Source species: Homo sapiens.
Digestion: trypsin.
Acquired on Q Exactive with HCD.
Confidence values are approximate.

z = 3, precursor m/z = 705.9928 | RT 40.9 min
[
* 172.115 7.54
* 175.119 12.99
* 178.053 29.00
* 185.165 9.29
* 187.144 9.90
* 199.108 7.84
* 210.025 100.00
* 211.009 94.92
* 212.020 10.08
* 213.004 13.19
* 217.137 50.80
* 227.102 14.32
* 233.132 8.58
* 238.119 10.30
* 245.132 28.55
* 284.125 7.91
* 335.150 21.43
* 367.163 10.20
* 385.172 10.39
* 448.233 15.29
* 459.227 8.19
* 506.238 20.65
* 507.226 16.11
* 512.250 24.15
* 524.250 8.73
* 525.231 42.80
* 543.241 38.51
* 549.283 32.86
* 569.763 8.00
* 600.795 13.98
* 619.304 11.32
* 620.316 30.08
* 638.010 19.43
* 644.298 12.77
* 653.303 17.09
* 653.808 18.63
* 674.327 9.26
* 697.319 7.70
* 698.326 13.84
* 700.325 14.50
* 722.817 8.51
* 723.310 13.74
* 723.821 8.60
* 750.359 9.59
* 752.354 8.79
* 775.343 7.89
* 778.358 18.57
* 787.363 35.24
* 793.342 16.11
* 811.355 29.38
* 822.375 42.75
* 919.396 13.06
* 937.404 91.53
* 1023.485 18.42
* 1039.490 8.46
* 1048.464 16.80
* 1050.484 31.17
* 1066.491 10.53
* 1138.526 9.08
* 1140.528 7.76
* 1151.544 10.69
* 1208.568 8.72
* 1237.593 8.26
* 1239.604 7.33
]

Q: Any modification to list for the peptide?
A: Yes, the peptide is modified: carbamidomethylation on C21.

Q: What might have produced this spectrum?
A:
* PEGTSAPGGGPGTLDDSATIC[+57.0215]R - 0.99

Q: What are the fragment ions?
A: {"y8": 937.404, "b6-H2O": 525.231, "y7": 822.375, "b6": 543.241, "y16++": 787.363, "y4": 549.283, "y9": 1050.484, "y5": 620.316, "b10": 811.355, "y2": 335.150, "y12++ M+1": 653.808, "y16-H2O++": 778.358, "y12++": 653.303, "b13-H2O": 1048.464, "b10-H2O": 793.342, "y3": 448.233, "prec-NH3+++": 700.325, "b2": 227.102, "y8-H2O": 919.396, "y1": 175.119, "y12-H2O++": 644.298, "y10": 1151.544, "b13": 1066.491, "b4": 385.172, "b4-H2O": 367.163, "y11": 1208.568, "b3": 284.125, "a2": 199.108, "b8": 697.319}

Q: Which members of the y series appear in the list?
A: y1, y2, y3, y4, y5, y7, y8, y9, y10, y11, y12 and y16.